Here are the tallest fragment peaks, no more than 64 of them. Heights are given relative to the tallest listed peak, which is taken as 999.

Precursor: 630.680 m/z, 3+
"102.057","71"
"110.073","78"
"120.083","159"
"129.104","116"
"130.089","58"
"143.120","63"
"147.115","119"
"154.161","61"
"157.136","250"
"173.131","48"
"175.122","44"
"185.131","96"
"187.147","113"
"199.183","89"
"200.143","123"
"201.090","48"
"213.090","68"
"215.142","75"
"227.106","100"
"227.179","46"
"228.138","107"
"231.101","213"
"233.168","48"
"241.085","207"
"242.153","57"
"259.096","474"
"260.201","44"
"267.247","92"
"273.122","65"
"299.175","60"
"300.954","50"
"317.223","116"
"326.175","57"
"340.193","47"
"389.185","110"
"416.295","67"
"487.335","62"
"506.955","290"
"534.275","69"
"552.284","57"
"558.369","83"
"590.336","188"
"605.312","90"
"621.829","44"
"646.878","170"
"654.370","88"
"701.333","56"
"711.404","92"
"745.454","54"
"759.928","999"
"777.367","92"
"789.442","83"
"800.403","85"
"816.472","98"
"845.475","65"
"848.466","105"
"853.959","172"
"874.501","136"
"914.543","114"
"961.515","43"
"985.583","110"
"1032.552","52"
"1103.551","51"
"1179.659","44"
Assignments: 147.12 = y1 +K, 260.20 = y2 +L, 317.22 = y3 +G, 416.30 = y4 +V, 487.34 = y5 +A, 558.37 = y6 +A, 914.54 = y10, 985.58 = y11 +A, 1179.66 = y12 +H[+57.0215], 590.34 = y12^2, 646.88 = y13^2 +I, 711.40 = y14^2 +E, 759.93 = y15^2 +P, 506.96 = y15^3, 816.47 = y16^2 +I, 259.10 = b2 +EE, 129.10 = y1-18, 130.09 = y1-17, 241.09 = b2-18, 102.06 = a1, 231.10 = a2, 157.14 = IA-28 internal, 185.13 = IA internal, 227.11 = PE internal, 228.14 = AVG internal, 242.15 = AAV internal, 299.18 = AAVG internal, 340.19 = EIP internal, 534.28 = PEIH[+57.0215] internal, 605.31 = PEIH[+57.0215]A internal, 110.07 = Imm-H
Likeliest peptide: EEIPEIH[+57.0215]AGDIAAAVGLK
Chance of being right: 90%
Chemical formula: C83H136N22O28 | Calculated monoisotopic mass: 1888.9894 Da | Protein match: Elongation factor G (fusA, A0A1D2JVD7) | Taxon: Brochothrix thermosphacta | Precursor neutral mass: 1889.018 Da

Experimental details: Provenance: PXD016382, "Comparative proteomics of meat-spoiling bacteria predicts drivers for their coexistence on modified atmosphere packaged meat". Recorded for this sample: material: bacterial cells; medium: meat simulation medium; time: exponential growth phase. Protein digestion was performed with trypsin. These are HCD spectra acquired on Q Exactive HF-X.